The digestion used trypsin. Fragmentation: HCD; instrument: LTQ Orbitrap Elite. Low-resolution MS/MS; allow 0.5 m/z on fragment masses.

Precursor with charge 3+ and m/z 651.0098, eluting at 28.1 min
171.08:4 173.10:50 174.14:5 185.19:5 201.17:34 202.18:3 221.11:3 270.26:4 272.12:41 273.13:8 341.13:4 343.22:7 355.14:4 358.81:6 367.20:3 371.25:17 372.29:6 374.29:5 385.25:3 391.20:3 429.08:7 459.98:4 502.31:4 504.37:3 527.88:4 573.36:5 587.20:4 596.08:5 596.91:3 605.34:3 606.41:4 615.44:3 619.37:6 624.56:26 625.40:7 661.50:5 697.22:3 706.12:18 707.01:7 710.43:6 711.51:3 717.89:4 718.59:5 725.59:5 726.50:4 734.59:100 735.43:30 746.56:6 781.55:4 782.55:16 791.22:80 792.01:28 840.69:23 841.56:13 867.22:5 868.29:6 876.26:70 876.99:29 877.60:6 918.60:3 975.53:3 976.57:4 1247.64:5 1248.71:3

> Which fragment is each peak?
a(2): 173.10
b(2): 201.17
b(3): 272.12
b(4): 371.25
b(4) M+1: 372.29
y(3): 374.29
y(4): 502.31
y(5): 573.36
y(11)^2+: 596.08
y(12)^2+: 624.56
y(13)^2+: 706.12
y(6): 710.43
y(6) M+1: 711.51
y(14)^2+: 734.59
y(7): 781.55
y(15)^2+: 791.22
y(16)^2+: 840.69
y(17)^2+: 876.26
y(8): 918.60
y(9): 975.53
b(10): 976.57
y(12): 1247.64
y(12) M+1: 1248.71

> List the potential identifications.
TVAVIGYGSQGHAHAQNLK (confident)

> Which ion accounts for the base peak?
Ion: y(14)^2+. m/z: 734.59. Corresponds to the last 14 residues (GYGSQGHAHAQNLK), charge 2+.

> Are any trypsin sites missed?
None were missed.